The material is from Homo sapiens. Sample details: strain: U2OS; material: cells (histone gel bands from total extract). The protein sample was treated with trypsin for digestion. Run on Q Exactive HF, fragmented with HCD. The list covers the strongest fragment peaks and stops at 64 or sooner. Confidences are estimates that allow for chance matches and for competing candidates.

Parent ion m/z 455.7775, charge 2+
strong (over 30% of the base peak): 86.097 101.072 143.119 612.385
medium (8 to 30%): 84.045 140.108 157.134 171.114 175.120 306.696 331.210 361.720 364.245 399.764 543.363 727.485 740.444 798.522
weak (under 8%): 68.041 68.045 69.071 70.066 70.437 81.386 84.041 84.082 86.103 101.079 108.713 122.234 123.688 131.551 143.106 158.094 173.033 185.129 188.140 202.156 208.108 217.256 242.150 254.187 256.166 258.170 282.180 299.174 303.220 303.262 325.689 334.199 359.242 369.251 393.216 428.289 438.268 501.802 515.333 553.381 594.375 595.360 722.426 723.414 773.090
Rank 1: GLQPK(prop)GVR
Estimated probability: 0.90
Also possible: none close
Modifications: propionylation on K5; Elemental formula: C40H71N13O11; Calculated monoisotopic mass: 909.5396 Da; Mass error: +0.9 ppm; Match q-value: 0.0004; Order not shown by the fragments: G1-L2, G6-V7
Fragment ions: P immonium = 70.066 | Q-NH3 immonium = 84.045 | L/I immonium = 86.097 | Q immonium = 101.072 | a2 = 143.119 | y1-NH3 = 158.094 | b2 = 171.114 | y1 = 175.120 | internal LQ = 242.150 | internal PK(prop)-CO = 254.187 | y4++ = 258.170 | internal PK(prop) = 282.180 | b3 = 299.174 | y5++ = 306.696 | y3 = 331.210 | y4 = 515.333 | y5-NH3 = 595.360 | y5 = 612.385 | y6-NH3 = 723.414 | y6 = 740.444